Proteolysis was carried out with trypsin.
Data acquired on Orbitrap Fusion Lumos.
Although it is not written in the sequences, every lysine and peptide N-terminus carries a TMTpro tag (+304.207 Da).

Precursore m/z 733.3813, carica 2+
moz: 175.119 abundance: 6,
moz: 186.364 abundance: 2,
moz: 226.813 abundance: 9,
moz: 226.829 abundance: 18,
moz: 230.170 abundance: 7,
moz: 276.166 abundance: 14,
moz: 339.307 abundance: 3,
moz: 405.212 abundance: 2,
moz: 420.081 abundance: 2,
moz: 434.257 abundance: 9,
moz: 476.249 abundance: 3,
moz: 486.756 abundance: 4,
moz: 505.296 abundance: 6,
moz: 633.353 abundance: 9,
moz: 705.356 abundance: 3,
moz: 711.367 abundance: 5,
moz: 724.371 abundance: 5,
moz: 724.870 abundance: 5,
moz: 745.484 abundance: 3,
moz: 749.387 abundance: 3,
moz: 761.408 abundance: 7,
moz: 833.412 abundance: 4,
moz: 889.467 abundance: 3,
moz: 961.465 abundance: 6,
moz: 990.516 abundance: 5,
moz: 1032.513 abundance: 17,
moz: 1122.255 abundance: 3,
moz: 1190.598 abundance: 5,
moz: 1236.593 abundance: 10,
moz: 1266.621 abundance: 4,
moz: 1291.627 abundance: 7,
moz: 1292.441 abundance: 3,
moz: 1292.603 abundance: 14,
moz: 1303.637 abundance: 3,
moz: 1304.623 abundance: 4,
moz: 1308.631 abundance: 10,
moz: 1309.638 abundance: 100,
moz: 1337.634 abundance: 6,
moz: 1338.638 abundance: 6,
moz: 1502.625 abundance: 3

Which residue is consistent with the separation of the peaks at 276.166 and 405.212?
Gap 129.046: glutamate (E), residue mass 129.043.

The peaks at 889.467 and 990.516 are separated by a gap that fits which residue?
The peaks are 101.049 apart, matching threonine (T) with residue mass 101.048.

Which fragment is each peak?
175.119 y1, 276.166 y2, 405.212 y3, 434.257 b1, 476.249 y4, 505.296 b2, 633.353 b3, 705.356 y6, 724.371 precursor-H2O(2+), 724.870 precursor-NH3(2+), 761.408 b4, 833.412 y7, 889.467 b5, 961.465 y8, 990.516 b6, 1032.513 y9, 1190.598 b8, 1291.627 b9

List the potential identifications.
Q[Deamidated]AQQQTAETR (prob. 99%)

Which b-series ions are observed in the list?
b1, b2, b3, b4, b5, b6, b8 and b9.

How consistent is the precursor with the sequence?
Calculated m/z 733.3819 implies an error of -0.9 ppm.

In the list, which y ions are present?
y1, y2, y3, y4, y6, y7, y8 and y9.